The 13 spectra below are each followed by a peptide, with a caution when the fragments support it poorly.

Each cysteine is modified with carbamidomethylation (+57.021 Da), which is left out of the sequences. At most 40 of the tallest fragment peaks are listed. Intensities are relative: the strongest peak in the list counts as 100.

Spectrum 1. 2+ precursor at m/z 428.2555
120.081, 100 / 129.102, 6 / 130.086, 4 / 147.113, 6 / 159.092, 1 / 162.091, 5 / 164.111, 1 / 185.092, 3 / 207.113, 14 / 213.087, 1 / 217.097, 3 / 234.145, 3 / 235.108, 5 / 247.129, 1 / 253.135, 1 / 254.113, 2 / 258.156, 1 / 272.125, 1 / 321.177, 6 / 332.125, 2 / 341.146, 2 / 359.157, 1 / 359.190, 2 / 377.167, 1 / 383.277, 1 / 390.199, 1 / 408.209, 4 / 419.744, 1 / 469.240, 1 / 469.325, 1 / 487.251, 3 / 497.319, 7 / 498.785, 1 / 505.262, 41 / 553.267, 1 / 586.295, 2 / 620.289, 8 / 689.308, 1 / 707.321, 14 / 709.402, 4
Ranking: no peptide assigned
Measured neutral mass: 854.496 Da

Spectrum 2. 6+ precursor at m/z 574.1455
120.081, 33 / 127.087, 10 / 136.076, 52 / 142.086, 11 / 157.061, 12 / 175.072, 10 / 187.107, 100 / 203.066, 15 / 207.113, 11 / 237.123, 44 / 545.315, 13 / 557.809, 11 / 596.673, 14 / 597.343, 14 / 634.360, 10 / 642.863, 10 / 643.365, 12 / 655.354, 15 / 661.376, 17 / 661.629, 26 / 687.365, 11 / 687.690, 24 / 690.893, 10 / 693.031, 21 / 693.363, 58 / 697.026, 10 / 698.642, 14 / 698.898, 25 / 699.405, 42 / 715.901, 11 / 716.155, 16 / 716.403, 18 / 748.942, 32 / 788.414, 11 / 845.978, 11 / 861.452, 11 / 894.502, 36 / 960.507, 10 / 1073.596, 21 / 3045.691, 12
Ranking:
* SDLTYAFVNLRCVIPGHVLVAPIRMAERNK 90%
Molecular formula: C153H251N45O41S2
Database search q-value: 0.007
From protein: Nitrilase and fragile histidine triad fusion protein NitFhit (LOC113502432, A0A7E5WHF4)
Position in protein: 354-383
Species: Trichoplusia ni
Measured neutral mass: 3438.829 Da
Assignments:
120.081, 33 "F immonium" / 127.087, 10 "?" / 136.076, 52 "Y immonium" / 142.086, 11 "?" / 157.061, 12 "?" / 175.072, 10 "a2" / 187.107, 100 "?" / 203.066, 15 "b2" / 207.113, 11 "?" / 237.123, 44 "?" / 545.315, 13 "y14^3" / 557.809, 11 "y9^2" / 596.673, 14 "y16^3" / 597.343, 14 "?" / 634.360, 10 "?" / 642.863, 10 "y11^2" / 643.365, 12 "y11^2 13C" / 655.354, 15 "?" / 661.376, 17 "?" / 661.629, 26 "?" / 687.365, 11 "?" / 687.690, 24 "?" / 690.893, 10 "y12-NH3^2" / 693.031, 21 "?" / 693.363, 58 "?" / 697.026, 10 "?" / 698.642, 14 "?" / 698.898, 25 "?" / 699.405, 42 "y12^2" / 715.901, 11 "?" / 716.155, 16 "?" / 716.403, 18 "?" / 748.942, 32 "y13^2" / 788.414, 11 "?" / 845.978, 11 "y15^2" / 861.452, 11 "?" / 894.502, 36 "y16^2" / 960.507, 10 "?" / 1073.596, 21 "?" / 3045.691, 12 "?"

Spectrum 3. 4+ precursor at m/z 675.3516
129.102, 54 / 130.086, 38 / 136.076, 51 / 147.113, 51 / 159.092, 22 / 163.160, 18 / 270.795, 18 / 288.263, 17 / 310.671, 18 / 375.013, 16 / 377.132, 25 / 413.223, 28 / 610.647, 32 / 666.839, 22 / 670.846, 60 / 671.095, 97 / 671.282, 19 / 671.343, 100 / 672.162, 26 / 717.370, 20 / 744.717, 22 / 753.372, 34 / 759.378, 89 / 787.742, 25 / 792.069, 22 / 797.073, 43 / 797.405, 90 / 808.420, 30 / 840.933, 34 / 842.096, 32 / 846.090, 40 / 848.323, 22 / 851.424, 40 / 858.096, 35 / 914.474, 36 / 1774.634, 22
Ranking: no confident match
Measured neutral mass: 2697.377 Da

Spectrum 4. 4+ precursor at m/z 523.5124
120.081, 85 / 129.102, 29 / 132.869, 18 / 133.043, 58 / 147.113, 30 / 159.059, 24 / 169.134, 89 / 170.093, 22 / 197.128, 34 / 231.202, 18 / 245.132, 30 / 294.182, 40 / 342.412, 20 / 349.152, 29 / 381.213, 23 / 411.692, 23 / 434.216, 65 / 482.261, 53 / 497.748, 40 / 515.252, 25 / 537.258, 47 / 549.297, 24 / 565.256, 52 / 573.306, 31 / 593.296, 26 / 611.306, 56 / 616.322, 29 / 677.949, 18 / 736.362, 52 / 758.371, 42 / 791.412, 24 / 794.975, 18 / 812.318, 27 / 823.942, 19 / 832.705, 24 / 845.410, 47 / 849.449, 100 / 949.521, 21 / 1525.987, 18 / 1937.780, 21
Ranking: no peptide assigned
Measured neutral mass: 2090.020 Da

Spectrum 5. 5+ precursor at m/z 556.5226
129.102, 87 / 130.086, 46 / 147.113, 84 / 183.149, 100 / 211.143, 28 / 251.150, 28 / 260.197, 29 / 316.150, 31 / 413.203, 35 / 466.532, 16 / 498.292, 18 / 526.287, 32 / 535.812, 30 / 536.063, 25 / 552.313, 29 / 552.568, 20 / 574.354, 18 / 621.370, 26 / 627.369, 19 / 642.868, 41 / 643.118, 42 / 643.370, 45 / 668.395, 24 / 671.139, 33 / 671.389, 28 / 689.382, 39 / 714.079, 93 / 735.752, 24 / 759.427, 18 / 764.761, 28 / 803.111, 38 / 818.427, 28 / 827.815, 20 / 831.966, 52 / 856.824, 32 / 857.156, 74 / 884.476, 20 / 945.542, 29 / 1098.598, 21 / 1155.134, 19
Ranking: no reliable match
Measured neutral mass: 2777.577 Da

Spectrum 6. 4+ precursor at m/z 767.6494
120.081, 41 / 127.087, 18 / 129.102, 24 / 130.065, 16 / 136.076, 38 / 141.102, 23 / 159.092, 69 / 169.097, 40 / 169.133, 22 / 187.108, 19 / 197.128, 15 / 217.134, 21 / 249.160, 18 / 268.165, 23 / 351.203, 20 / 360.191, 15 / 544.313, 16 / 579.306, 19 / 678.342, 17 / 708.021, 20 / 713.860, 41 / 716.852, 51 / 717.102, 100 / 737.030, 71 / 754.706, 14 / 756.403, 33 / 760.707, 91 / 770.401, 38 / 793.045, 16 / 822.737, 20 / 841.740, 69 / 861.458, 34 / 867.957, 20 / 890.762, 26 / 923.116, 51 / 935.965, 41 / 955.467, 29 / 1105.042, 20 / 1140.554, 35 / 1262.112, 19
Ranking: no peptide assigned
Measured neutral mass: 3066.568 Da

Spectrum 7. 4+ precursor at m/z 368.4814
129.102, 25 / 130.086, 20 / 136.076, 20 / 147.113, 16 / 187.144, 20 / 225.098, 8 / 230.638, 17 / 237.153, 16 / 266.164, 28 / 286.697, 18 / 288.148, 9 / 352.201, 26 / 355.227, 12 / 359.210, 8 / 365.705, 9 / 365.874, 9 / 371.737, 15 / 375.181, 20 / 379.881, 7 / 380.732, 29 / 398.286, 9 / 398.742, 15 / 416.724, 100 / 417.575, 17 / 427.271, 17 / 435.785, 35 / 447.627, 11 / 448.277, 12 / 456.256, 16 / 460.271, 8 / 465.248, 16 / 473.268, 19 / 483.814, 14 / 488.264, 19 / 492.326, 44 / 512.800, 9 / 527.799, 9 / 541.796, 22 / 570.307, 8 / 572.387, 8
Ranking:
* MRSLLLRLNRAK 90%
Molecular formula: C63H119N23O15S
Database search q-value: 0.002
Measured neutral mass: 1469.896 Da
Assignments:
129.102, 25 "y1-H2O" / 130.086, 20 "y1-NH3" / 136.076, 20 "?" / 147.113, 16 "y1" / 187.144, 20 "?" / 225.098, 8 "?" / 230.638, 17 "?" / 237.153, 16 "?" / 266.164, 28 "?" / 286.697, 18 "?" / 288.148, 9 "b2" / 352.201, 26 "?" / 355.227, 12 "?" / 359.210, 8 "?" / 365.705, 9 "?" / 365.874, 9 "?" / 371.737, 15 "?" / 375.181, 20 "b3" / 379.881, 7 "?" / 380.732, 29 "?" / 398.286, 9 "?" / 398.742, 15 "?" / 416.724, 100 "?" / 417.575, 17 "?" / 427.271, 17 "y7-NH3^2" / 435.785, 35 "y7^2" / 447.627, 11 "?" / 448.277, 12 "?" / 456.256, 16 "?" / 460.271, 8 "a4" / 465.248, 16 "?" / 473.268, 19 "?" / 483.814, 14 "y8-NH3^2" / 488.264, 19 "b4" / 492.326, 44 "y8^2" / 512.800, 9 "?" / 527.799, 9 "?" / 541.796, 22 "?" / 570.307, 8 "?" / 572.387, 8 "?"

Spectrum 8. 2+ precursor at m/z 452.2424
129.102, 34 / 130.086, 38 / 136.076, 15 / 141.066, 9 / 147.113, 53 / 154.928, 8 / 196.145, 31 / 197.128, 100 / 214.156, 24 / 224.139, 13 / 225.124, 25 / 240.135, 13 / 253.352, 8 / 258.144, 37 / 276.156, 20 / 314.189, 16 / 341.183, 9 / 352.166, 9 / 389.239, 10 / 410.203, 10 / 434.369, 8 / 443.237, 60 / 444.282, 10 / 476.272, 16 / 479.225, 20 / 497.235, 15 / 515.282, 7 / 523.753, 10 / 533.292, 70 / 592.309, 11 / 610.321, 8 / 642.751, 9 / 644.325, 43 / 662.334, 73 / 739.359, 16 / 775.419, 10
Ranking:
* QLEGSLEK 99%
Molecular formula: C38H66N10O15
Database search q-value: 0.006
From protein: Pre-mRNA-splicing regulator female-lethal(2)D (LOC113505526, A0A7E5WU53)
Position in protein: 62-69
Species: Trichoplusia ni
Measured neutral mass: 902.470 Da
Assignments:
129.102, 34 "y1-H2O" / 130.086, 38 "y1-NH3" / 136.076, 15 "?" / 141.066, 9 "?" / 147.113, 53 "y1" / 154.928, 8 "?" / 196.145, 31 "?" / 197.128, 100 "?" / 214.156, 24 "a2" / 224.139, 13 "b2-H2O" / 225.124, 25 "b2-NH3" / 240.135, 13 "?" / 253.352, 8 "?" / 258.144, 37 "y2-H2O" / 276.156, 20 "y2" / 314.189, 16 "?" / 341.183, 9 "?" / 352.166, 9 "?" / 389.239, 10 "y3" / 410.203, 10 "b4-H2O" / 434.369, 8 "?" / 443.237, 60 "precursor-H2O^2" / 444.282, 10 "?" / 476.272, 16 "y4" / 479.225, 20 "?" / 497.235, 15 "b5-H2O" / 515.282, 7 "y5-H2O" / 523.753, 10 "?" / 533.292, 70 "y5" / 592.309, 11 "?" / 610.321, 8 "b6-H2O" / 642.751, 9 "?" / 644.325, 43 "y6-H2O" / 662.334, 73 "y6" / 739.359, 16 "b7-H2O" / 775.419, 10 "y7"

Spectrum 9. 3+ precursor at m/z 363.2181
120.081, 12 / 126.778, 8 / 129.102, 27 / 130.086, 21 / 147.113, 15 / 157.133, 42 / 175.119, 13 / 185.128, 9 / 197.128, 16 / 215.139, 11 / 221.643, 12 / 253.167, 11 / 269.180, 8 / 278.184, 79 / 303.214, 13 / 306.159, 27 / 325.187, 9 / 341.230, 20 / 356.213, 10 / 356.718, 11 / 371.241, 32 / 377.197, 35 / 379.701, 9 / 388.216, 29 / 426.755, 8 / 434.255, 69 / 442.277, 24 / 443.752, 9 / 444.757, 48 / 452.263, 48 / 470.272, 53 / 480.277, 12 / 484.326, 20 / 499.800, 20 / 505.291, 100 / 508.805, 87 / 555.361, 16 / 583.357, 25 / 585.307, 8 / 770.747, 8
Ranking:
* ALREIAMRK 99%
Molecular formula: C46H86N16O12S
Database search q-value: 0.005
From protein: Vacuolar protein sorting-associated protein 13D (LOC113504679, A0A7E5WRG5)
Position in protein: 405-413
Species: Trichoplusia ni
Measured neutral mass: 1086.632 Da
Assignments:
120.081, 12 "?" / 126.778, 8 "?" / 129.102, 27 "y1-H2O" / 130.086, 21 "y1-NH3" / 147.113, 15 "y1" / 157.133, 42 "a2" / 175.119, 13 "?" / 185.128, 9 "b2" / 197.128, 16 "?" / 215.139, 11 "?" / 221.643, 12 "?" / 253.167, 11 "?" / 269.180, 8 "?" / 278.184, 79 "?" / 303.214, 13 "y2" / 306.159, 27 "?" / 325.187, 9 "?" / 341.230, 20 "b3" / 356.213, 10 "?" / 356.718, 11 "?" / 371.241, 32 "?" / 377.197, 35 "?" / 379.701, 9 "?" / 388.216, 29 "?" / 426.755, 8 "?" / 434.255, 69 "y3" / 442.277, 24 "a4" / 443.752, 9 "y7-NH3^2" / 444.757, 48 "?" / 452.263, 48 "y7^2" / 470.272, 53 "b4" / 480.277, 12 "?" / 484.326, 20 "?" / 499.800, 20 "y8-H2O^2" / 505.291, 100 "y4" / 508.805, 87 "y8^2" / 555.361, 16 "a5" / 583.357, 25 "b5" / 585.307, 8 "?" / 770.747, 8 "?"

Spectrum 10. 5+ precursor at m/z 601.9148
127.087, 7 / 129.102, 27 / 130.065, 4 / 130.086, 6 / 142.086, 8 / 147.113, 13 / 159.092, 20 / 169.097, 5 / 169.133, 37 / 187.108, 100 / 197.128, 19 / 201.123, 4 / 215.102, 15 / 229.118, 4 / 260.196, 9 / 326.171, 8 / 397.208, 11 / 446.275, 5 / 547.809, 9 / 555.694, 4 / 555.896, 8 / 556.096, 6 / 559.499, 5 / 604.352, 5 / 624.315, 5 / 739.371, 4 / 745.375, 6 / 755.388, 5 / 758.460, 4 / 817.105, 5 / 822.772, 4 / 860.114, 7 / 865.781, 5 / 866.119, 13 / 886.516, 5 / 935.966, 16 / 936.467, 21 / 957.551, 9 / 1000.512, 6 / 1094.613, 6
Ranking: none found
Measured neutral mass: 3004.538 Da

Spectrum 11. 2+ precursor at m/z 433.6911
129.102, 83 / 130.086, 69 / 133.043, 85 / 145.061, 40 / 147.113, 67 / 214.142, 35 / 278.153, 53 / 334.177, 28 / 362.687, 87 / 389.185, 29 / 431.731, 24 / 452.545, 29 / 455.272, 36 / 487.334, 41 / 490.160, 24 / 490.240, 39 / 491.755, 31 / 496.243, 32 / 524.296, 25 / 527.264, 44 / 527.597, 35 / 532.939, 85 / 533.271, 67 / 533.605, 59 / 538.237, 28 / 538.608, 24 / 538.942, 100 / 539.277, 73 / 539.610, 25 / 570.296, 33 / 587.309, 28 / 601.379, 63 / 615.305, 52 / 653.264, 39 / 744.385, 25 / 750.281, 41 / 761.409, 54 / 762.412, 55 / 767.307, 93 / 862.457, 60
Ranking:
* VNDMEMK 95%
Molecular formula: C34H59N9O13S2
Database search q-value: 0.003
From protein: Tight junction protein ZO-1-like isoform X1 (LOC113499368, A0A7E5W4N3)
Position in protein: 512-518
Species: Trichoplusia ni
Measured neutral mass: 865.368 Da
Assignments:
129.102, 83 "y1-H2O" / 130.086, 69 "y1-NH3" / 133.043, 85 "?" / 145.061, 40 "?" / 147.113, 67 "y1" / 214.142, 35 "?" / 278.153, 53 "y2" / 334.177, 28 "?" / 362.687, 87 "?" / 389.185, 29 "y3-H2O" / 431.731, 24 "?" / 452.545, 29 "?" / 455.272, 36 "?" / 487.334, 41 "?" / 490.160, 24 "int. NDME" / 490.240, 39 "?" / 491.755, 31 "?" / 496.243, 32 "?" / 524.296, 25 "?" / 527.264, 44 "?" / 527.597, 35 "?" / 532.939, 85 "?" / 533.271, 67 "?" / 533.605, 59 "?" / 538.237, 28 "y4" / 538.608, 24 "?" / 538.942, 100 "?" / 539.277, 73 "?" / 539.610, 25 "?" / 570.296, 33 "?" / 587.309, 28 "?" / 601.379, 63 "?" / 615.305, 52 "?" / 653.264, 39 "y5" / 744.385, 25 "?" / 750.281, 41 "y6-NH3" / 761.409, 54 "?" / 762.412, 55 "?" / 767.307, 93 "y6" / 862.457, 60 "?"

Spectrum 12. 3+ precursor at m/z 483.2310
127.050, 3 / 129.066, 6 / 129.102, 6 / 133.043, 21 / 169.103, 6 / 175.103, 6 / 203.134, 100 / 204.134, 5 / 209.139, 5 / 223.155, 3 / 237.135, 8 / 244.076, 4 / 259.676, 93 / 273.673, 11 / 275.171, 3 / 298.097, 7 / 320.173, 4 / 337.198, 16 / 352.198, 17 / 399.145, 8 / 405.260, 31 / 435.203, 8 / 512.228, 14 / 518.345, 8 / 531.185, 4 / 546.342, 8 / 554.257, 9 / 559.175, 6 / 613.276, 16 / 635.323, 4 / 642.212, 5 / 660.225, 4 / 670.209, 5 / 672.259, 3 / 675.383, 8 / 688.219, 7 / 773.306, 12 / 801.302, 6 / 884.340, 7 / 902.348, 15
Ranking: no reliable match
Measured neutral mass: 1446.671 Da

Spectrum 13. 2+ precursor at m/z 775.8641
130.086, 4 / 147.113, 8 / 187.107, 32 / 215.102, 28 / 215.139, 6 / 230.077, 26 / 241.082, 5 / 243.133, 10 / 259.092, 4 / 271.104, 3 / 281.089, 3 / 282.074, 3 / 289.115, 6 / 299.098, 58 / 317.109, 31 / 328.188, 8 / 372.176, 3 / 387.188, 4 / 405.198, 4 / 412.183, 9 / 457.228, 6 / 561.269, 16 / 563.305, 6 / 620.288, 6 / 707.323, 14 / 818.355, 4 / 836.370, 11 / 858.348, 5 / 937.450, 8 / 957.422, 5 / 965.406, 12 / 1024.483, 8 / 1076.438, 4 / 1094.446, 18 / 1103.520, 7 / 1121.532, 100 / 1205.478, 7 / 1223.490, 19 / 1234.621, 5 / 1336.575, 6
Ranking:
* DNSLPSTSADSETVK 99%
Molecular formula: C62H103N17O29
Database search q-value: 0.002
From protein: Titin homolog (LOC113500926, A0A7E5WB68)
Position in protein: 953-967
Species: Trichoplusia ni
Measured neutral mass: 1549.714 Da
Assignments:
130.086, 4 "y1-NH3" / 147.113, 8 "y1" / 187.107, 32 "?" / 215.102, 28 "?" / 215.139, 6 "?" / 230.077, 26 "b2" / 241.082, 5 "?" / 243.133, 10 "?" / 259.092, 4 "?" / 271.104, 3 "?" / 281.089, 3 "?" / 282.074, 3 "?" / 289.115, 6 "a3" / 299.098, 58 "b3-H2O" / 317.109, 31 "b3" / 328.188, 8 "?" / 372.176, 3 "?" / 387.188, 4 "?" / 405.198, 4 "?" / 412.183, 9 "b4-H2O" / 457.228, 6 "?" / 561.269, 16 "y11^2" / 563.305, 6 "y5" / 620.288, 6 "?" / 707.323, 14 "?" / 818.355, 4 "?" / 836.370, 11 "?" / 858.348, 5 "?" / 937.450, 8 "y9" / 957.422, 5 "?" / 965.406, 12 "?" / 1024.483, 8 "y10" / 1076.438, 4 "?" / 1094.446, 18 "?" / 1103.520, 7 "y11-H2O" / 1121.532, 100 "y11" / 1205.478, 7 "?" / 1223.490, 19 "?" / 1234.621, 5 "y12" / 1336.575, 6 "?"

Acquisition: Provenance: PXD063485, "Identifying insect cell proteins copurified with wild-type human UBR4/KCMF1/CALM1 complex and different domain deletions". organism=Trichoplusia ni. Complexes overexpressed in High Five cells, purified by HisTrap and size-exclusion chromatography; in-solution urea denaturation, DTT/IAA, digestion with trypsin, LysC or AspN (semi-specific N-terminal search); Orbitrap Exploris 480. Protease for the digest: trypsin. Spectra were acquired by HCD fragmentation; the instrument was Orbitrap Exploris 480.